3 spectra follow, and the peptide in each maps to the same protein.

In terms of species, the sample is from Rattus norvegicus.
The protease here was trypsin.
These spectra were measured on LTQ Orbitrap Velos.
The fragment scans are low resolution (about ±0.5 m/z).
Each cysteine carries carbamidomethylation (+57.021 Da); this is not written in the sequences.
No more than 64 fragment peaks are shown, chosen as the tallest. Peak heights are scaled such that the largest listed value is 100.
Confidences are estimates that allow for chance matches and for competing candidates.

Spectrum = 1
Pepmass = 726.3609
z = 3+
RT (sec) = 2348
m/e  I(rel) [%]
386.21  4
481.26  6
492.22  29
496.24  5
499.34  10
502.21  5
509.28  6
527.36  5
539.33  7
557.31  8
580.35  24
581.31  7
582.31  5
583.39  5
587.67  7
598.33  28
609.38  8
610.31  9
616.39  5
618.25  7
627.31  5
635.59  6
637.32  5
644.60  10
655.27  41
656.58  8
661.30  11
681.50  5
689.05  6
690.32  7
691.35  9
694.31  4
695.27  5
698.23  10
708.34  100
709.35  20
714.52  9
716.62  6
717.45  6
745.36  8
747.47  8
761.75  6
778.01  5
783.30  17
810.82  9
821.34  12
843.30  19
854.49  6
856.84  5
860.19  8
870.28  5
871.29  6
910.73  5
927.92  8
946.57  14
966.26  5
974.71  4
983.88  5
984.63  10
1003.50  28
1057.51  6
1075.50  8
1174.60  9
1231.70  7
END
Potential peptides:
#1 VGSITVSSGTWVGYQYPGYR (0.99)
Peak assignments:
492.22 y(4)
655.27 y(5)
783.30 y(6)
946.57 y(7)
1003.50 y(8)
502.21 y(8)^2
644.60 y(10)^2
695.27 y(11)^2
810.82 y(14)^2
557.31 b(6)
1075.50 b(11)
1174.60 b(12)
1231.70 b(13)
698.23 b(14)^2
843.30 b(16)^2
637.32 y(5)-18
539.33 b(6)-18
1057.51 b(11)-18

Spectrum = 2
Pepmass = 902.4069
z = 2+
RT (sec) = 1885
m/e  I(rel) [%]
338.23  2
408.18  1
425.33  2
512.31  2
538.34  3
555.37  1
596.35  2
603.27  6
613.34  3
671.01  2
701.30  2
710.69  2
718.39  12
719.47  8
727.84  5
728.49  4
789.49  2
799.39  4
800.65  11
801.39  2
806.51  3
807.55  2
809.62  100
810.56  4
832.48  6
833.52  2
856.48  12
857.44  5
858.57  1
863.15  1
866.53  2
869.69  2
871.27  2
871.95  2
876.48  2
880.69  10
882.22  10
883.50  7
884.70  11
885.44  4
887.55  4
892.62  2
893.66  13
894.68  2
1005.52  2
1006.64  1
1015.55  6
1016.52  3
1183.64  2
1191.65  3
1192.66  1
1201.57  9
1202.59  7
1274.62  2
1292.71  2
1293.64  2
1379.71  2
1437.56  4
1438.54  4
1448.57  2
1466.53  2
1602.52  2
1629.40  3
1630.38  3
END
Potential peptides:
#1 GEYPRWDTWTSSYR (0.99)
Peak assignments:
338.23 y(2)
512.31 y(4)
613.34 y(5)
799.39 y(6)
1015.55 y(8)
1201.57 y(9)
727.84 y(11)^2
809.62 y(12)^2
603.27 b(5)
789.49 b(6)
1005.52 b(8)
1191.65 b(9)
1292.71 b(10)
1466.53 b(12)
883.50 y(7)-17
800.65 y(12)-18^2
1274.62 b(10)-18
893.66 p-18^2
1006.64 b(8) iso1
1016.52 y(8) iso1
1192.66 b(9) iso1
1202.59 y(9) iso1
1293.64 b(10) iso1

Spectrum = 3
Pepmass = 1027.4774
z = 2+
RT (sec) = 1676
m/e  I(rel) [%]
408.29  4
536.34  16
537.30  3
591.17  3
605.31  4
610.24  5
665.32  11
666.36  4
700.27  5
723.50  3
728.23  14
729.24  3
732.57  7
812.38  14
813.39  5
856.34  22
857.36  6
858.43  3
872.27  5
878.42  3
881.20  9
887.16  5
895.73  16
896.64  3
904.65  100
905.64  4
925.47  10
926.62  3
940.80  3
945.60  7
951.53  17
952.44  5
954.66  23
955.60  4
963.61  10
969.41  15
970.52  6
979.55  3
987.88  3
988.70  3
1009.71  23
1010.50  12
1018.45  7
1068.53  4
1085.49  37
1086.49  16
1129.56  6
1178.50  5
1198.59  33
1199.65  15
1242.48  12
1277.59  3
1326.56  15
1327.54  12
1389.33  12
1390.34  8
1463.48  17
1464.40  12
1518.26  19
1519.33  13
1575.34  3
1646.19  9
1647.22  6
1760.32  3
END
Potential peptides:
#1 MDSQEHKICLFEGANFK (0.99)
Peak assignments:
408.29 y(3)
536.34 y(5)
665.32 y(6)
812.38 y(7)
925.47 y(8)
1085.49 y(9)
1198.59 y(10)
1326.56 y(11)
732.57 y(12)^2
904.65 y(15)^2
591.17 b(5)
728.23 b(6)
856.34 b(7)
969.41 b(8)
1129.56 b(9)
1242.48 b(10)
954.66 b(16)^2
1068.53 y(9)-17
951.53 b(8)-18
700.27 a(6)
1018.45 p-18^2
537.30 y(5) iso1
666.36 y(6) iso1
729.24 b(6) iso1
813.39 y(7) iso1
857.36 b(7) iso1
926.62 y(8) iso1
970.52 b(8) iso1
1086.49 y(9) iso1
1199.65 y(10) iso1
1327.54 y(11) iso1

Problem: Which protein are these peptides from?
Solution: Beta-crystallin B1 (Crybb1, P02523).

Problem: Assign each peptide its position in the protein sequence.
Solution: GEYPRWDTWTSSYR (117-130), MDSQEHKICLFEGANFK (142-158), VGSITVSSGTWVGYQYPGYR (181-200).

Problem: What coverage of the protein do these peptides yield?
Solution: 51 of 250 amino acid residues (20%).